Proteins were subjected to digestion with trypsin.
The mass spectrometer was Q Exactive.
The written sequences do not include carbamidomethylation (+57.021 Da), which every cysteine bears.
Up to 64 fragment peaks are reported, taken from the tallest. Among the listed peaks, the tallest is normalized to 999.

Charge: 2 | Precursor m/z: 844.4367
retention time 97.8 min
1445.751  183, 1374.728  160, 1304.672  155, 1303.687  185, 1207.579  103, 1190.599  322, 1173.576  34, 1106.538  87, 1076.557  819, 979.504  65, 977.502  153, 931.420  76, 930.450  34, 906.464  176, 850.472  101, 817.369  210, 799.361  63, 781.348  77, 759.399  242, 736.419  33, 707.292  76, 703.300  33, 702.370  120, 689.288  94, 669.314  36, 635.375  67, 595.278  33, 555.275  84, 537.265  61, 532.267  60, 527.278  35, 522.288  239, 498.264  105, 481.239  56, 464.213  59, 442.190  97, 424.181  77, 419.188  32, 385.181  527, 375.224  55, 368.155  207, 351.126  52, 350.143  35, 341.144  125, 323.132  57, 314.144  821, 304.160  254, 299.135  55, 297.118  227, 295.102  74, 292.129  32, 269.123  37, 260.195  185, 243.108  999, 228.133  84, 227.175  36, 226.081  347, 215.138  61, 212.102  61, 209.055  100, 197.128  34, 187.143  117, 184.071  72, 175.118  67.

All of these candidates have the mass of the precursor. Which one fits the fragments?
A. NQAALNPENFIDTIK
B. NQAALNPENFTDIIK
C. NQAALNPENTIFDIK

C.

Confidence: very high
Marked peaks: {"187.143": "int TI-CO", "197.128": "int TI-H2O", "212.102": "int NP", "215.138": "int TI", "226.081": "b2-NH3", "228.133": "int LN", "243.108": "b2", "260.195": "y2", "297.118": "b3-NH3", "314.144": "b3", "323.132": "int NPE-H2O", "341.144": "int NPE", "368.155": "b4-NH3", "375.224": "y3", "385.181": "b4", "442.190": "int PENT", "481.239": "b5-NH3", "498.264": "b5", "522.288": "y4", "555.275": "int PENTI", "595.278": "b6-NH3", "635.375": "y5", "736.419": "y6", "850.472": "y7", "979.504": "y8", "1076.557": "y9", "1173.576": "y10-NH3", "1190.599": "y10", "1303.687": "y11", "1374.728": "y12", "1445.751": "y13"}